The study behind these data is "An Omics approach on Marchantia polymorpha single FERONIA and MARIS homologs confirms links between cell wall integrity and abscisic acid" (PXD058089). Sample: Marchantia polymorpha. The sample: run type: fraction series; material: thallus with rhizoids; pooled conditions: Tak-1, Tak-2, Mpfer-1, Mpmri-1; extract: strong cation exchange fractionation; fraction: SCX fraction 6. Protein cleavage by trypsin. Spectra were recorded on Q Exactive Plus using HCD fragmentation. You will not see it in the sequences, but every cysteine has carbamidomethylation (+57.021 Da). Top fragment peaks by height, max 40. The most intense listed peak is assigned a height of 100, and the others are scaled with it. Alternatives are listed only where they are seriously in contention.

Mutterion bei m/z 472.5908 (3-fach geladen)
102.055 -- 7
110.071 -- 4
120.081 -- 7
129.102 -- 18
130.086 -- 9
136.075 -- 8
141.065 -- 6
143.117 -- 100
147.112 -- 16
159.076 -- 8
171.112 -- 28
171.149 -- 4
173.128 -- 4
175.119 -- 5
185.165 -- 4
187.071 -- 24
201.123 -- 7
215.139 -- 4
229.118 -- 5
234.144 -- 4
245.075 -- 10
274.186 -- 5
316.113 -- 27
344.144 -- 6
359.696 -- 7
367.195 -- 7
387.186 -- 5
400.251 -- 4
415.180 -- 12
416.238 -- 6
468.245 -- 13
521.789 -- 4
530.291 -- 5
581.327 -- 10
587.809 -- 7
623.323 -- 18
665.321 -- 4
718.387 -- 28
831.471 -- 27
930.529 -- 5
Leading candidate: AVADEVIHLTGYK
Posterior probability: 0.99
Not ruled out: none close
Mods: none
Molecular formula: C64H102N16O20
Cleavages seen: 10 of 12
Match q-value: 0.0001
Observed mass: 1414.751 Da
Assignments: 143.12 [a2] | 171.11 [b2] | 718.39 [y6] | 316.11 [ADE internal] | 831.47 [y7] | 187.07 [AD internal] | 129.10 [y1-H2O] | 623.32 [y11 2+] | 147.11 [y1] | 468.25 [y4] | 415.18 [VADE internal] | 581.33 [y5] | 245.08 [DE internal] | 130.09 [y1-NH3] | 159.08 [TG internal] | 136.08 [immonium Y] | 359.70 [y6 2+] | 102.06 [immonium E] | 587.81 [y10 2+] | 367.20 [y3] | 201.12 [EV-CO internal] | 416.24 [y7 2+] | 141.07 [TG-H2O internal] | 344.14 [DEV internal] | 930.53 [y8] | 229.12 [EV internal] | 530.29 [y9 2+] | 110.07 [immonium H] | 215.14 [LT internal]